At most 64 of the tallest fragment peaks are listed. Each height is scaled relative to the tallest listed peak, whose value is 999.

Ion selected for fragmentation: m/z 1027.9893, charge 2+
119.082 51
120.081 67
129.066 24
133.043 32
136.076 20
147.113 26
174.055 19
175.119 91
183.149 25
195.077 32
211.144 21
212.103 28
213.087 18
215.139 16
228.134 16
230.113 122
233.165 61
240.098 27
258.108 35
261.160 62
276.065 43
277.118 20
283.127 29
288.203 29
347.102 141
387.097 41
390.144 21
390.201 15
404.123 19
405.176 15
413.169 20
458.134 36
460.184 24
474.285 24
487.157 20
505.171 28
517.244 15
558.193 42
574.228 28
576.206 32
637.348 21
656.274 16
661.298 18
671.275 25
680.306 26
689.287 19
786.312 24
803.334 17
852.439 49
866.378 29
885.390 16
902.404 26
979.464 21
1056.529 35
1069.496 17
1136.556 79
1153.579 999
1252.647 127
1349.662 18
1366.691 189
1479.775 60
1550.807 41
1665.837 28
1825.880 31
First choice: TQC(cam)DALNVPGFSQYWLR
Estimated confidence: confident
PTMs: carbamidomethylation on C3
Formula: C92H135N25O27S
Intensity explained: 79%
Bonds covered: 13 of 16
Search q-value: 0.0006
Observed mass: 2053.964 Da
Residues the ladder does not order: T1-Q2, G10-F11, S12-Q13
Fragment assignments: y9+ at 1153.579; y11+ at 1366.691; int(C(cam)DA) at 347.102; y10+ at 1252.647; b2+ at 230.113; y1+ at 175.119; y9-NH3+ at 1136.556; immonium F at 120.081; y12+ at 1479.775; y6+ at 852.439; int(C(cam)D) at 276.065; b5-H2O+ at 558.193; y13+ at 1550.807; y8+ at 1056.529; b5+ at 576.206; immonium C(cam) at 133.043; y15+ at 1825.880; y2+ at 288.203; b2-H2O+ at 212.103; y14+ at 1665.837; b4+ at 505.171; b8+ at 902.404; int(PGFSQY) at 680.306; b6-H2O+ at 671.275; int(C(cam)DAL) at 460.184; y3+ at 474.285; b7-NH3+ at 786.312; y4+ at 637.348; b3+ at 390.144; immonium Y at 136.076; b4-H2O+ at 487.157; int(QC(cam)D) at 404.123; b6+ at 689.287; a6+ at 661.298; b2-NH3+ at 213.087; y11-NH3+ at 1349.662; b7+ at 803.334; int(LN) at 228.134; int(PGFSQ) at 517.244

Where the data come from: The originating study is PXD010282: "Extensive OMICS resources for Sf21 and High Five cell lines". Species listed for the study: Spodoptera frugiperda and Trichoplusia ni. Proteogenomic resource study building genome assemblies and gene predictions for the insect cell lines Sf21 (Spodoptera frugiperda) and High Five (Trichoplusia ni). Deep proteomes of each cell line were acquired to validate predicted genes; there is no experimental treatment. Recorded for this sample: strain: Sf21; material: cells; extract: tryptic peptides, high pH reversed-phase prefractionated; method: MaxQuant Andromeda peak list, HCD FTMS. Digestion protease: trypsin. Peaks come from MaxQuant's processed lists, in which most multiply charged fragments are given as 1+.